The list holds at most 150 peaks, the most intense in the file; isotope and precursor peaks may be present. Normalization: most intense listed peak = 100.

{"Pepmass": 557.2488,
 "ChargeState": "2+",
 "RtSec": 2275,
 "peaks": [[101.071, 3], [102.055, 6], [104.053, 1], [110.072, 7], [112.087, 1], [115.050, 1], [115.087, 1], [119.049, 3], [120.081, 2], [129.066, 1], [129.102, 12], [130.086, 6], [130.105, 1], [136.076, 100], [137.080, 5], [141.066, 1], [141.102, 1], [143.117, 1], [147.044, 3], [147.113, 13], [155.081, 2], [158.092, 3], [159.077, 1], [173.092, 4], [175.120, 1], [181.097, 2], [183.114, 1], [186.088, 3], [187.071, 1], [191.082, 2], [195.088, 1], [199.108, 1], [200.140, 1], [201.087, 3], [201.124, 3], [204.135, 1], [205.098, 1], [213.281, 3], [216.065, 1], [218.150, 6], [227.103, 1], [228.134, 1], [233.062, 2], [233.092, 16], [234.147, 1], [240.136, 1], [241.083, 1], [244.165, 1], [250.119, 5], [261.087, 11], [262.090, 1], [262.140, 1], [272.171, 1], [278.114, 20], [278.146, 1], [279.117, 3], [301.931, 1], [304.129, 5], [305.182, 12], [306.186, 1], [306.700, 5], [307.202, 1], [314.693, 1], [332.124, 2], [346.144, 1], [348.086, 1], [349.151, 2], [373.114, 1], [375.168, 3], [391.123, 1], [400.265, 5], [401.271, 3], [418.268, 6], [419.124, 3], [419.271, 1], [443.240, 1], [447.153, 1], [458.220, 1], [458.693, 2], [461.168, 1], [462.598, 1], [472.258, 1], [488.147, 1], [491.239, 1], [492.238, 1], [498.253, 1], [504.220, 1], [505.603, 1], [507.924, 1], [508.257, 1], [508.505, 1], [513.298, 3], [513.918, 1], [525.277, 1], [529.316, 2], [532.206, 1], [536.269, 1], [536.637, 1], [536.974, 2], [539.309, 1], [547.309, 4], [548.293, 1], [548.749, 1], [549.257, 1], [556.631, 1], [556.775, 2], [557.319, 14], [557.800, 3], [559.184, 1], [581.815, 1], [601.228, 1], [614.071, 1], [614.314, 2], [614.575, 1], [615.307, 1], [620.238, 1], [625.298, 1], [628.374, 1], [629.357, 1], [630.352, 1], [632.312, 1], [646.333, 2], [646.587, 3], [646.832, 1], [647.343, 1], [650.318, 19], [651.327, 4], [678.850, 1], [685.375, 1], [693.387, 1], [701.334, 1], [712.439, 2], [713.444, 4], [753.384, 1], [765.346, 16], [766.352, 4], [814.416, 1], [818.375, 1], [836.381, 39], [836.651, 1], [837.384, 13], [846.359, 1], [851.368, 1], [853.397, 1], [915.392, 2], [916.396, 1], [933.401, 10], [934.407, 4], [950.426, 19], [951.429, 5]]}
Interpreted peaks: y1 +K = 147.113, y2 +A = 218.150, y3 +S = 305.182, y4 +L = 418.268, y5 +E = 547.309, y6 +C = 650.318, y7 +D = 765.346, y8 +A = 836.381, y9 +N = 950.426, b2 +YN = 278.114, b3 +A = 349.151, y1-H2O = 129.102, y1-NH3 = 130.086, y2-H2O = 200.140, y2-NH3 = 201.124, y6-H2O = 632.312, y8-H2O = 818.375, y9-NH3 = 933.401, b2-NH3 = 261.087, b3-NH3 = 332.124, b4-NH3 = 447.153, a2 = 250.119, internal SA-H2O = 141.066, internal NA-CO = 158.092, internal SA = 159.077, internal NA = 186.088, internal AD = 187.071, internal CE = 233.062, internal CEL = 346.144, internal DCE = 348.086, internal ADCE = 419.124, internal DCEL = 461.168, imm E = 102.055, imm Y = 136.076, y1-H2O+i = 130.105, imm Y+i = 137.080, b2-NH3+i = 262.090, b2+i = 279.117, y3+i = 306.186, y4+i = 419.271, y6+i = 651.327, y7+i = 766.352, y8+i = 837.384, y9-NH3+i = 934.407, y9+i = 951.429
Peptide call: YNADCELSAK 0.99
Modified residues: none
Formula: C46H72N12O18S
Matched intensity: 69%
Cleavages seen: 9 of 9
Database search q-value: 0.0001
Observed mass: 1112.483 Da
Residues whose order the peaks leave open: none

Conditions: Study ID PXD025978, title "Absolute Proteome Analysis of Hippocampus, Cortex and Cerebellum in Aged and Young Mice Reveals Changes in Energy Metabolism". Sample origin: Mus musculus. Recorded for this sample: strain: C57BL/10J; extract: SDS lysate, MED FASP LysC and trypsin digest. Protease for the digest: trypsin. The instrument was Q Exactive HF, and the fragmentation method was HCD.